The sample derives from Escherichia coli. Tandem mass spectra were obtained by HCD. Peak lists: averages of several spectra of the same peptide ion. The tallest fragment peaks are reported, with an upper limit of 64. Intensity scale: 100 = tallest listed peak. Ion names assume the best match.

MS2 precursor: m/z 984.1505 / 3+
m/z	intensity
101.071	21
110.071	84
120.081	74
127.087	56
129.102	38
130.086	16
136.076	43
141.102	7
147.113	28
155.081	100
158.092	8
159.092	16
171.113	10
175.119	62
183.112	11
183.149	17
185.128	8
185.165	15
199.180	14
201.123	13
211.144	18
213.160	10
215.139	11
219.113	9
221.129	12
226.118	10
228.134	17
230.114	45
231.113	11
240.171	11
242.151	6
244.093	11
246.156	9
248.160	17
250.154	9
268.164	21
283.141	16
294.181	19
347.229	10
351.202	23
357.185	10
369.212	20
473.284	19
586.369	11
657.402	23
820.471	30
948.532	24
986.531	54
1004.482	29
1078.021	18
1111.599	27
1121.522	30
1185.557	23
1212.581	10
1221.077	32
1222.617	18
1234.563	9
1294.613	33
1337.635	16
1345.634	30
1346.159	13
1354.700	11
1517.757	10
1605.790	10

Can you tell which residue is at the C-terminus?
Arginine, symbol R.

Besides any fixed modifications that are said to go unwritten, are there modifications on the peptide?
No, none.

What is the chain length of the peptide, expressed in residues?
26 residues long.

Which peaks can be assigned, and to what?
[(175.119, "y1"), (246.156, "y2"), (473.284, "y4"), (586.369, "y5"), (657.402, "y6"), (820.471, "y7"), (948.532, "y8"), (1111.599, "y9"), (1354.700, "y11"), (1517.757, "y12"), (155.081, "b2"), (268.164, "b3"), (369.212, "b4"), (158.092, "y1-NH3"), (357.185, "y3-NH3"), (1222.617, "y10-H2O"), (1337.635, "y11-NH3"), (250.154, "b3-H2O"), (351.202, "b4-H2O"), (127.087, "a2"), (240.171, "a3"), (183.149, "int. PL-CO"), (185.128, "int. AI"), (185.165, "int. IV-CO"), (211.144, "int. PL"), (213.160, "int. IV"), (215.139, "int. LT"), (228.134, "int. VQ"), (244.093, "int. NE"), (283.141, "int. PAN"), (101.071, "immonium Q"), (120.081, "immonium F"), (136.076, "immonium Y")]

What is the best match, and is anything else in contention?
GPLTFSQSFPANVSYNEYQYAIVQAR
Probability correct: 99%

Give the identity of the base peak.
The peak at m/z 155.081 is assigned to b2, which represents the first 2 residues (GP), charge 1+.

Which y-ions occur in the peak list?
y1, y2, y4, y5, y6, y7, y8, y9, y11 and y12.